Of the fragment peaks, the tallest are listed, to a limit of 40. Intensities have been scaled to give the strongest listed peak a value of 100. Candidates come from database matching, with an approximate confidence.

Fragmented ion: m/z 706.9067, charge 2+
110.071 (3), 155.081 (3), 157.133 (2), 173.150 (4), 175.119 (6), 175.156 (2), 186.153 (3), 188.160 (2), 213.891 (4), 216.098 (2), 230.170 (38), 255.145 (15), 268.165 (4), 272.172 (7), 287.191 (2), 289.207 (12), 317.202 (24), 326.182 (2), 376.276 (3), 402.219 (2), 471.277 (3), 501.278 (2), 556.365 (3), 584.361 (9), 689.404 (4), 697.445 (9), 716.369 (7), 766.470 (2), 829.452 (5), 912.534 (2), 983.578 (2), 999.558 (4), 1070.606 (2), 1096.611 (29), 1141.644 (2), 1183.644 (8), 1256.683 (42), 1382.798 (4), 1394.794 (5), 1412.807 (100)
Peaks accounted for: 175.119 y(1) | 272.172 y(2) | 501.278 y(5) | 716.369 y(7) | 829.452 y(8) | 999.558 y(10) | 1096.611 y(11) | 317.202 b(1) | 471.277 b(3) | 584.361 b(4) | 697.445 b(5) | 912.534 b(7) | 983.578 b(8) | 1070.606 b(9) | 1141.644 b(10) | 255.145 y(2)-17 | 326.182 y(3)-17 | 766.470 b(6)-18 | 289.207 a(1) | 556.365 a(4) | 1412.807 prec | 268.165 int(PGI) | 230.170 intact tag
Potential peptides:
1) (+229.16)-SPGIISQASAPR (99%)
Monoisotopic mass: 1411.7986 Da | Precursor error: +0.2 ppm | Intensity explained: 75% | Bond coverage: 10 of 11 | From protein: Dematin (DMTN, Q08495) | Protein positions: 105-116 | Taxon: Homo sapiens | Precursor neutral mass: 1411.799 Da

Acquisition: The specimen is from Homo sapiens. Sample conditions: material: esophageal biopsy; multiplexed: Barrett's esophagus, paired adjacent normal and non-Barrett's control biopsies. Cleavage enzyme: trypsin. Source instrument: Q Exactive HF-X. Fragments with a clear isotope pattern were recalculated as singly charged ions.